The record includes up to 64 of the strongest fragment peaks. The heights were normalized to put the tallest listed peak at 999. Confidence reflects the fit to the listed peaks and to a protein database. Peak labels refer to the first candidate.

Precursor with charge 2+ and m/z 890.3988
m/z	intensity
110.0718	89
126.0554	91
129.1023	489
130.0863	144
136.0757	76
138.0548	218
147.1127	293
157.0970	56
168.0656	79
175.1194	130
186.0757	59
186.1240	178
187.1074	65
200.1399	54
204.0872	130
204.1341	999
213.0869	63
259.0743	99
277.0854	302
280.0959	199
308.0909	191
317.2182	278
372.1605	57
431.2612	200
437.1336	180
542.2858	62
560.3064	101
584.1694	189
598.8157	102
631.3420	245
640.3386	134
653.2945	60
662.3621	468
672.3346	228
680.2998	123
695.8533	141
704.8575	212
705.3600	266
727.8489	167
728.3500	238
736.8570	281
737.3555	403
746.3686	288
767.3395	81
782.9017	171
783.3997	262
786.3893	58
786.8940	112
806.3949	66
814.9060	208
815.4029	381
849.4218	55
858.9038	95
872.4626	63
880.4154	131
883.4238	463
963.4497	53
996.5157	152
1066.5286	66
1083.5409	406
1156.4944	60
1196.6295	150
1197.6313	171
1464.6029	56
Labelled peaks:
147.1127: y1 +K
204.1341: y2 +G
317.2182: y3 +I
431.2612: y4 +N
560.3064: y5 +E
631.3420: y6 +A
746.3686: y7 +D
883.4238: y8 +H
996.5157: y9 +L
1083.5409: y10 +S
1196.6295: y11 +L
598.8157: y11(2+)
672.3346: y12(2+) +M[+15.9949]
736.8570: y13(2+) +E
786.3893: y14(2+) +V
814.9060: y15(2+) +G
308.0909: b3 +C[+47.9847]GV
437.1336: b4 +E
584.1694: b5 +M[+15.9949]
129.1023: y1-18
130.0863: y1-17
186.1240: y2-18
187.1074: y2-17
728.3500: y7-18
640.3386: y12-64(2+)
704.8575: y13-64(2+)
727.8489: y13-18(2+)
782.9017: y15-64(2+)
806.3949: y15-17(2+)
1156.4944: b11-64
280.0959: a3
157.0970: GV internal
259.0743: EM[+15.9949]-18 internal
277.0854: EM[+15.9949] internal
110.0718: imm H
705.3600: y13-64(2+) iso1
737.3555: y13(2+) iso1
783.3997: y15-64(2+) iso1
815.4029: y15(2+) iso1
1197.6313: y11 iso1
Best hit: C[+47.9847]GVEM[+15.9949]LSLHDAENIGK - 0.90
Mods: trioxidation on C1 and oxidation on M5 | Monoisotopic mass: 1778.7815 Da | Explained intensity: 78% | Cleavages seen: 15 of 15 | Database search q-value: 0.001 | Taxon: Mus musculus | Order not fixed by the main ion series: none

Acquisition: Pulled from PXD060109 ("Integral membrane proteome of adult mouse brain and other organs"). Origin (species): Mus musculus. Recorded for this sample: genotype: wild type; material: intestine; extract: integral membrane fraction (carbonate-extracted); time: adult. Peptides were generated by digestion with trypsin.